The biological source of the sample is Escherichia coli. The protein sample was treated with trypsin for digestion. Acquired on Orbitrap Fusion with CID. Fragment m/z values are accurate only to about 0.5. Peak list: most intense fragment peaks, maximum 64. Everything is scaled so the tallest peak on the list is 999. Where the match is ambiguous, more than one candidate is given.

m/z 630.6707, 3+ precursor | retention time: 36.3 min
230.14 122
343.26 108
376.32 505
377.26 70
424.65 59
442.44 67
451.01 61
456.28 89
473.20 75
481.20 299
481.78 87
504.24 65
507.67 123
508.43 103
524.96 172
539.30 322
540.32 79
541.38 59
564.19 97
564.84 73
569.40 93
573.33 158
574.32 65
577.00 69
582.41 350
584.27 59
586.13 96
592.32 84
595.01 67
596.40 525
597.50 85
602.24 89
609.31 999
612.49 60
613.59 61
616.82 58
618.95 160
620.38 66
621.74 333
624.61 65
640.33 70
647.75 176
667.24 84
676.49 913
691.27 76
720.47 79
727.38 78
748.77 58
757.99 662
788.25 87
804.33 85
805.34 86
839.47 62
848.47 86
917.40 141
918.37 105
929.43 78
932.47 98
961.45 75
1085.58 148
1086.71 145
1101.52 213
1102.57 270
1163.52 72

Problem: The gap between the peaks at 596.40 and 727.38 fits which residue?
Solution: Measured gap 130.98 versus residue mass 131.04: a match to methionine (M).

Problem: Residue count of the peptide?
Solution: A total of 12 residues.

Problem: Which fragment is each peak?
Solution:
- 676.49: b10^2
- 757.99: b11^2
- 596.40: y3
- 376.32: y1
- 582.41: b8^2
- 539.30: y2
- 481.20: b6^2
- 647.75: b9^2
- 524.96: b7^2
- 573.33: b8-H2O^2
- 586.13: y8^2
- 456.28: y6-H2O^2
- 848.47: b5
- 597.50: y3 iso1
- 592.32: b3
- 720.47: b4
- 540.32: y2 iso1
- 929.43: y6
- 727.38: y4
- 961.45: b6
- 1163.52: b8
- 377.26: y1 iso1
- 577.00: y8-H2O^2

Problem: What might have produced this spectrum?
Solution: [+229.1629]-SFQQQLSDMGYK[+229.1629] (very high, 99%)

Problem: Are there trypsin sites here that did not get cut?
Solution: None.

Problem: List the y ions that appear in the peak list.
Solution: y1, y2, y3, y4, y6 and y8.